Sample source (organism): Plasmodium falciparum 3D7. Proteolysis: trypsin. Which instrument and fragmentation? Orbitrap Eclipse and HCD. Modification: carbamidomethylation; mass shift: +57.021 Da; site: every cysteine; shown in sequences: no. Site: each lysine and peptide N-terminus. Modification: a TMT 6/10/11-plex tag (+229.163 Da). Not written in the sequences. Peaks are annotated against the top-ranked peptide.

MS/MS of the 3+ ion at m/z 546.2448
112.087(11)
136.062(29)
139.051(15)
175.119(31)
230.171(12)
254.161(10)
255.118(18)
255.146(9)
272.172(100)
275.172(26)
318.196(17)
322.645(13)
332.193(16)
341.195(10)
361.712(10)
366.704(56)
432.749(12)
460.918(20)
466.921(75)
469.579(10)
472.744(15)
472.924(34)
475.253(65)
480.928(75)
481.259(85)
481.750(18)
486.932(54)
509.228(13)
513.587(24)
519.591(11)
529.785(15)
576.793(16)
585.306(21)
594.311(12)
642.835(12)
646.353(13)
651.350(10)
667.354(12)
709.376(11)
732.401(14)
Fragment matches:
  175.119 y1
  272.172 y2
  275.172 b2++
  332.193 b3++
  254.161 y2-H2O
  255.146 y2-NH3
  341.195 y3-H3PO4
  709.376 y6-H3PO4
  646.353 b3-NH3
  732.401 b4-H3PO4
  366.704 b4-H3PO4++
  472.744 b6-H3PO4++
  513.587 prec-H3PO4+++
  112.087 imm(R-NH3)
  230.171 intact tag
Suggested sequence: YRNS[Phospho]PDRS[Phospho]PR
Estimated confidence: 99%
Modified residues: phosphorylation on S4 and phosphorylation on S8 | Molecular formula: C59[13C]4H104N21[15N]O25P2 | Error: +0.2 ppm | Share of listed intensity explained: 35% | Residues whose order the peaks leave open: Y1-R2, S4-S8